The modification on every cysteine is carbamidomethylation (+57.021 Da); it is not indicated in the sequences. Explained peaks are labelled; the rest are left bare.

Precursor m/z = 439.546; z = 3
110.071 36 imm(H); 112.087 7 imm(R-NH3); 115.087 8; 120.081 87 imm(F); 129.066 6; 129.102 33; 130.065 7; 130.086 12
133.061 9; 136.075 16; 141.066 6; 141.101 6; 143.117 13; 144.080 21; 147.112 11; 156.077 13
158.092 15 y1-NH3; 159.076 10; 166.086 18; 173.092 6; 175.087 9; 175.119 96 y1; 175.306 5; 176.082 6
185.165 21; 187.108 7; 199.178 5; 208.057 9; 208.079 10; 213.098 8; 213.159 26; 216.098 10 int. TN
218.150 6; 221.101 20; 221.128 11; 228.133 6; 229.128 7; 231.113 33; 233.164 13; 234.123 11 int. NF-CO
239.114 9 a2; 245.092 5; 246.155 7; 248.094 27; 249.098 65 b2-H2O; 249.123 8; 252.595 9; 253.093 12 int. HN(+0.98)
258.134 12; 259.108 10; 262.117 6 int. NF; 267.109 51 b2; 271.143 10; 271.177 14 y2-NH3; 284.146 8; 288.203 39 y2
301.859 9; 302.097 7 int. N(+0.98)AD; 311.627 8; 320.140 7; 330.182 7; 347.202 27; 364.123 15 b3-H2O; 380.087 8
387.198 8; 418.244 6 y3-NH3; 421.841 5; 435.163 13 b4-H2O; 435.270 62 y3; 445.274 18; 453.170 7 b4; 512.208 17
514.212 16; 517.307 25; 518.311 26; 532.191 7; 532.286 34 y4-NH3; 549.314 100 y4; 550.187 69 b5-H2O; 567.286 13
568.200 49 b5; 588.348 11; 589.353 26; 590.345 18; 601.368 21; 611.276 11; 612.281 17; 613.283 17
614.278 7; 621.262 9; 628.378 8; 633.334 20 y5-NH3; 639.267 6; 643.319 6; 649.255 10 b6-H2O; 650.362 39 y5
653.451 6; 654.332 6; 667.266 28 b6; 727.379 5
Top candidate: EHN(+0.98)ADVTNFIR
Probability correct: 98%
PTMs: deamidation on N3
Chemical formula: C56H85N17O20
Matched intensity: 51%
Cleavages seen: 8 of 10
Precursor neutral mass: 1315.616 Da
Residues the ladder does not order: E1-H2, N3-A4

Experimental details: Digestion was done with trypsin. Acquisition: HCD on Q Exactive.